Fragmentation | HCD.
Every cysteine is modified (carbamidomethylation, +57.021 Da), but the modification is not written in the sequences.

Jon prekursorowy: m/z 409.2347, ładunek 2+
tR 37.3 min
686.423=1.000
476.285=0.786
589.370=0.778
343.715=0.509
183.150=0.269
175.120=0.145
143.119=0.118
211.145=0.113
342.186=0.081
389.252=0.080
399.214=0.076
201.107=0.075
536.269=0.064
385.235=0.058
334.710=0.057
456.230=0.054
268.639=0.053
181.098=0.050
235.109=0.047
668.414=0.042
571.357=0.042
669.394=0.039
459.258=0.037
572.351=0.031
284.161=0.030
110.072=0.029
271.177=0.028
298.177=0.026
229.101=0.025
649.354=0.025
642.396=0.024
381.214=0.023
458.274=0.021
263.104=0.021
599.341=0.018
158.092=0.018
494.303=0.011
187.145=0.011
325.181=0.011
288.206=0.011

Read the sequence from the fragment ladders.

Precursor m/z 409.2347, charge 2+, neutral mass 816.455 Da.

y series, read from the C-terminus, beginning at water plus a proton (19.018):
y1 175.120: +156.102 = R
y2 288.206: +113.086 = L/I
y3 389.252: +101.046 = T
y4 476.285: +87.033 = S
y5 589.370: +113.085 = L/I
y6 686.423: +97.053 = P
The whole peptide (MH+) lies 131.04 above the last y ion, matching M

Beginning at a proton (1.007), read the b ions from the N-terminus:
b2 229.101: +228.094 = maybe D + L/I, or E + V, or M + P, or N + N; order not shown
b3 342.186: +113.085 = L/I

This spectrum was matched to MPLSTIR, which has a computed mass of 816.453 Da. Caveat: nothing in these steps tells L from I.

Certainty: 0.99
Matched peaks: {"686.423": "y6", "476.285": "y4", "589.370": "y5", "343.715": "y6^2+", "183.150": "internal PL-CO", "175.120": "y1", "211.145": "internal PL", "342.186": "b3", "389.252": "y3", "201.107": "a2", "334.710": "y6-H2O^2+", "668.414": "y6-H2O", "571.357": "y5-H2O", "669.394": "y6-NH3", "459.258": "y4-NH3", "271.177": "y2-NH3", "298.177": "internal PLS", "229.101": "b2", "458.274": "y4-H2O", "158.092": "y1-NH3", "288.206": "y2"}